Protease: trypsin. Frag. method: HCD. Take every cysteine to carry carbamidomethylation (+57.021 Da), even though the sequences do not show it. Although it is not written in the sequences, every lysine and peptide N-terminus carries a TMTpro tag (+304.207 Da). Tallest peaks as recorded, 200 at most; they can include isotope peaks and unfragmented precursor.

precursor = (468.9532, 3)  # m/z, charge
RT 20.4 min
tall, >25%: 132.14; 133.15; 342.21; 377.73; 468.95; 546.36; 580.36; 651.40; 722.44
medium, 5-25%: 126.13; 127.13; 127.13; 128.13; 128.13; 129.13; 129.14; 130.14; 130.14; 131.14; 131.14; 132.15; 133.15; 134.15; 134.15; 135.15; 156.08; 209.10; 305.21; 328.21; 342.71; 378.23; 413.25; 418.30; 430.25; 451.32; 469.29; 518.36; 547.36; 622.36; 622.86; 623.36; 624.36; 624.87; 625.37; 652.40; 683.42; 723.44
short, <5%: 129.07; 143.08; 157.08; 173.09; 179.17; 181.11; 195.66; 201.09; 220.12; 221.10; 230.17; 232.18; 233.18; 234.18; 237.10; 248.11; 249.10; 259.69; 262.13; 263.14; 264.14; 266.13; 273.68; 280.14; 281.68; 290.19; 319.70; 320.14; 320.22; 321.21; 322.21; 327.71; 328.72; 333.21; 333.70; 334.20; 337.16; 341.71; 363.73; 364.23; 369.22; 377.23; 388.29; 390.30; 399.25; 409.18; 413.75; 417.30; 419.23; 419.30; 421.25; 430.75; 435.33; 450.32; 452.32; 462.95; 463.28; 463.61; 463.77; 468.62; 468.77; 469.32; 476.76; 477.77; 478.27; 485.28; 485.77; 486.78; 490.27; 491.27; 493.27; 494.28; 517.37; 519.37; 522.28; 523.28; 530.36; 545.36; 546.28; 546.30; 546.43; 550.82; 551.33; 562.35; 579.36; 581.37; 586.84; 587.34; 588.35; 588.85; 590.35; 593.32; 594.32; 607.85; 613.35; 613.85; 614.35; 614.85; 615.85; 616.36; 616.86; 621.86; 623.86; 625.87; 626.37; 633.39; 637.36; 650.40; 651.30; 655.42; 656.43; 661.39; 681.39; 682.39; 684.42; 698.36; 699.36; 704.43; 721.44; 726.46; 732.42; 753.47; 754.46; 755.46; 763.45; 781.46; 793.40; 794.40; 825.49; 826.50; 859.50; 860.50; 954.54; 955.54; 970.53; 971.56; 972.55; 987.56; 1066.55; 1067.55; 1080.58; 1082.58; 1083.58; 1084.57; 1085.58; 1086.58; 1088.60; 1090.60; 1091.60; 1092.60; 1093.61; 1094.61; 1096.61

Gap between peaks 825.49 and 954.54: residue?
Delta = 129.05; match: glutamate (E) (residue mass 129.04).

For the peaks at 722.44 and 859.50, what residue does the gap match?
The two peaks differ by 137.06; this matches histidine (H), residue mass 137.06.

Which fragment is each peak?
y1 (451.32), y2 (580.36), y3 (651.40), y4 (722.44), y5 (859.50), y5++ (430.25), y6 (987.56), y6++ (494.28), b1 (418.30), b2 (546.36), b3 (683.42), b3++ (342.21), b4 (754.46), b4++ (377.73), b5 (825.49), b5++ (413.25), b6 (954.54), b6++ (477.77), y2-H2O (562.35), y2-H2O++ (281.68), y3-H2O (633.39), y4-H2O (704.43), y5-H2O++ (421.25), y6-NH3 (970.53), y6-H2O++ (485.28), y6-NH3++ (485.77), b3-H2O++ (333.21), b3-NH3++ (333.70), b4-NH3++ (369.22), a1 (390.30), a2 (518.36), a3 (655.42), a4 (726.46), p-H2O+++ (462.95), p+++ (468.95), AA internal (143.08), AE-CO internal (173.09), HA-CO internal (181.11), AE internal (201.09), HA internal (209.10), QH internal (266.13), HAA internal (280.14), QHA internal (337.16), HAAE internal (409.18), cleaved tag (305.21), tag reporter (126.13), tag reporter (127.13), tag reporter (127.13), tag reporter (128.13), tag reporter (128.13), tag reporter (129.13), tag reporter (129.14), tag reporter (130.14), tag reporter (130.14), tag reporter (131.14), tag reporter (131.14), tag reporter (132.14), tag reporter (132.15), tag reporter (133.15), tag reporter (133.15), tag reporter (134.15), tag reporter (134.15), tag reporter (135.15), b3-NH3++ isotope (334.20), b3++ isotope (342.71), b4++ isotope (378.23), b5++ isotope (413.75), b1 isotope (419.30), y5++ isotope (430.75), y1 isotope (452.32), p-H2O+++ isotope (463.28), p-H2O+++ 2nd isotope (463.61), p+++ isotope (469.29), b6++ isotope (478.27), a2 isotope (519.37), b2 isotope (547.36), y2 isotope (581.37), y3 isotope (652.40), a3 isotope (656.43), b3 isotope (684.42), y4 isotope (723.44), b4 isotope (755.46), b5 isotope (826.50), y5 isotope (860.50), b6 isotope (955.54)

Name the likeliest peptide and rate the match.
1. LQHAAEK | 99%